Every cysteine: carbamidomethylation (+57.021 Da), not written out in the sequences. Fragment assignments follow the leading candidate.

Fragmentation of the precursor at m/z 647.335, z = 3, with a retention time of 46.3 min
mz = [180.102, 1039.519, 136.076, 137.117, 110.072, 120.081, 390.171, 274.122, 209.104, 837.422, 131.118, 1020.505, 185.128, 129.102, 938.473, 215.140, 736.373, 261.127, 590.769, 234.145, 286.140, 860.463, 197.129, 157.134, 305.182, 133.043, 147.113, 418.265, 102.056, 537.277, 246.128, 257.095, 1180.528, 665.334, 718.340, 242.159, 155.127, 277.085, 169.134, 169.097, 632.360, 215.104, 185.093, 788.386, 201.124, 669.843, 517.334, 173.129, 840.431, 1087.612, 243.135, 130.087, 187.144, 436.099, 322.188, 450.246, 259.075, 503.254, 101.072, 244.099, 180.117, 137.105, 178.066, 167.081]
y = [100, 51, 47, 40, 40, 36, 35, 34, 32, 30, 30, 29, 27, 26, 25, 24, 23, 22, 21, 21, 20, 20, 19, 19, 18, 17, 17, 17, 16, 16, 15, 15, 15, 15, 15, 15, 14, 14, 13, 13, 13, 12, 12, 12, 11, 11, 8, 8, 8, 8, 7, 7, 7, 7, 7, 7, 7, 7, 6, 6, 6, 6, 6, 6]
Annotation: 185.128 is y(1) +R[+10.0083], 450.246 is y(3) +HQ, 537.277 is y(4) +S, 665.334 is y(5) +Q, 736.373 is y(6) +A, 837.422 is y(7) +T, 938.473 is y(8) +T, 1039.519 is y(9) +T, 669.843 is y(12)(2+) +DAI, 840.431 is y(15)(2+) +EIV, 261.127 is b(2) +IM[+15.9949], 390.171 is b(3) +E, 503.254 is b(4) +I, 788.386 is b(7) +VDA, 197.129 is b(2)-CH4SO, 286.140 is int(VDA), 101.072 is immonium Q, 102.056 is immonium E, 110.072 is immonium H
Suggested sequence: IM[+15.9949]EIVDAITTTAQSHQR[+10.0083]
Reliability: confident
Modified residues: oxidation on M2 and a heavy SILAC label on R17
Calculated mass: 1938.9708 Da
Share of listed intensity explained: 32%
Bonds covered: 13 of 16
Protein: ATP-dependent 6-phosphofructokinase, muscle type (PFKM, P08237)
Residues: 185-201

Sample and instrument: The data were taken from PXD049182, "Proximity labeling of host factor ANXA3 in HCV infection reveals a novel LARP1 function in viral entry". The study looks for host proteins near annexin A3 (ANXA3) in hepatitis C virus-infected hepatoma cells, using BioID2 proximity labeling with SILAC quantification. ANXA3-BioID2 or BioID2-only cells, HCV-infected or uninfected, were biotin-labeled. Experimental condition: organism: Homo sapiens; hepatitis C virus; strain: Huh7.5; material: cell lysate streptavidin pull-down; extract: biotinylated proteins, streptavidin enrichment, in-gel trypsin digest. Digestion of the proteins employed trypsin. The measurements used Q Exactive as the mass spectrometer and HCD for fragmentation.